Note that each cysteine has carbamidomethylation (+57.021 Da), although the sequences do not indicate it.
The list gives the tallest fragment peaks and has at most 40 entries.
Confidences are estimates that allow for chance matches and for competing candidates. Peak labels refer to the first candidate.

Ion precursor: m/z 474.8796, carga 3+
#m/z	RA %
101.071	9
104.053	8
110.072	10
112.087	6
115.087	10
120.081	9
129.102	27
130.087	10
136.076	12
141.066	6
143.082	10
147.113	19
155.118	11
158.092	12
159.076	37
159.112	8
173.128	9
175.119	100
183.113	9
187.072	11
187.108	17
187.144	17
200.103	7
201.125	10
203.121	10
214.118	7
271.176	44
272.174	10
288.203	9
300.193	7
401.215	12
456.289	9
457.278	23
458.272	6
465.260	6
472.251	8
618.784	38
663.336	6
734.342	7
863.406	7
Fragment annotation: 175.119 y1 +R, 401.215 y3 +PE, 472.251 y4 +A, 863.406 y7 +PYM, 618.784 y10 2+ +GCR, 187.072 b2 +DA, 158.092 y1-NH3, 159.076 a2, 104.053 imm. M, 112.087 imm. R-NH3, 136.076 imm. Y
Best match: DAGCRPYMAPER
Chance of being right: 90%
Modified residues: only the fixed ones
Formula: C58H91N19O19S2
Theoretical neutral mass: 1421.6180 Da
Explained intensity: 43%
Bonds covered: 5 of 11
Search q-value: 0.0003
Organism: Homo sapiens
Residues the ladder does not order: D1-A2, G3-R5, P6-M8, P10-E11

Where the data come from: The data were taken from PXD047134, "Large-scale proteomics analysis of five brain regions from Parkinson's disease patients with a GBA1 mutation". The sample was sourced from Homo sapiens. Sample details: material: brain tissue; clinical group: idiopathic Parkinson's disease. Digestion of the proteins employed trypsin. Peptides were fragmented with HCD and the spectra were recorded on Q Exactive HF.